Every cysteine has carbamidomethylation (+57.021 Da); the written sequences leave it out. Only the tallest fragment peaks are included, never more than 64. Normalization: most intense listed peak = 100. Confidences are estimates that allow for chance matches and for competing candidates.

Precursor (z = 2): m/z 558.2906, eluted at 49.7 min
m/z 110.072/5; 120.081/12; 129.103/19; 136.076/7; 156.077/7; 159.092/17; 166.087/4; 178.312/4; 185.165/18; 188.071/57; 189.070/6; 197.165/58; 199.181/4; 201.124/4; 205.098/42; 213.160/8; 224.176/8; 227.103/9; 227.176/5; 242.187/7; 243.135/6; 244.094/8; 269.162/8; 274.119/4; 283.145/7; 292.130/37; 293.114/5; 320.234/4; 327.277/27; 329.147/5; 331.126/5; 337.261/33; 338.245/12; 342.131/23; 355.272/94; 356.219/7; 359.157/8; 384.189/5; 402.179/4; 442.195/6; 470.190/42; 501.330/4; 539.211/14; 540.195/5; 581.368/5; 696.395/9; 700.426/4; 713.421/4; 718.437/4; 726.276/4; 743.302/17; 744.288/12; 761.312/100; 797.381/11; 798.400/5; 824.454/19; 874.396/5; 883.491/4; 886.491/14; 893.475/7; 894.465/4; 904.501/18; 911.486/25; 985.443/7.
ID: KIIPEDQSW (confidence 99%)
Mods: none
Calculated monoisotopic mass: 1114.5659 Da
Intensity explained: 62%
Backbone bonds with an ion: 6 of 8
Observed mass: 1114.567 Da
Order not shown by the fragments: K1-I2, P4-E5
Interpreted peaks:
m/z 110.072/5 [unknown]; 120.081/12 [unknown]; 129.103/19 [unknown]; 136.076/7 [unknown]; 156.077/7 [unknown]; 159.092/17 [Imm-W]; 166.087/4 [unknown]; 178.312/4 [unknown]; 185.165/18 [unknown]; 188.071/57 [unknown]; 189.070/6 [unknown]; 197.165/58 [unknown]; 199.181/4 [int. II-CO]; 201.124/4 [unknown]; 205.098/42 [y1]; 213.160/8 [unknown]; 224.176/8 [b2-H2O]; 227.103/9 [int. PE]; 227.176/5 [int. II]; 242.187/7 [b2]; 243.135/6 [unknown]; 244.094/8 [int. DQ]; 269.162/8 [unknown]; 274.119/4 [y2-H2O]; 283.145/7 [unknown]; 292.130/37 [y2]; 293.114/5 [unknown]; 320.234/4 [unknown]; 327.277/27 [a3]; 329.147/5 [unknown]; 331.126/5 [int. DQS]; 337.261/33 [b3-H2O]; 338.245/12 [b3-NH3]; 342.131/23 [int. PED]; 355.272/94 [b3]; 356.219/7 [unknown]; 359.157/8 [unknown]; 384.189/5 [unknown]; 402.179/4 [y3-H2O]; 442.195/6 [unknown]; 470.190/42 [int. PEDQ]; 501.330/4 [unknown]; 539.211/14 [unknown]; 540.195/5 [unknown]; 581.368/5 [b5]; 696.395/9 [b6]; 700.426/4 [unknown]; 713.421/4 [unknown]; 718.437/4 [unknown]; 726.276/4 [unknown]; 743.302/17 [y6-H2O]; 744.288/12 [y6-NH3]; 761.312/100 [y6]; 797.381/11 [unknown]; 798.400/5 [unknown]; 824.454/19 [b7]; 874.396/5 [y7]; 883.491/4 [a8]; 886.491/14 [unknown]; 893.475/7 [b8-H2O]; 894.465/4 [b8-NH3]; 904.501/18 [unknown]; 911.486/25 [b8]; 985.443/7 [unknown].

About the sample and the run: The material is from Homo sapiens. Recorded for this sample: method: Orbitrap Fusion Lumos, chymotrypsin digest, EThcD. The protein sample was treated with chymotrypsin for digestion. MS2 fragmentation method: HCD.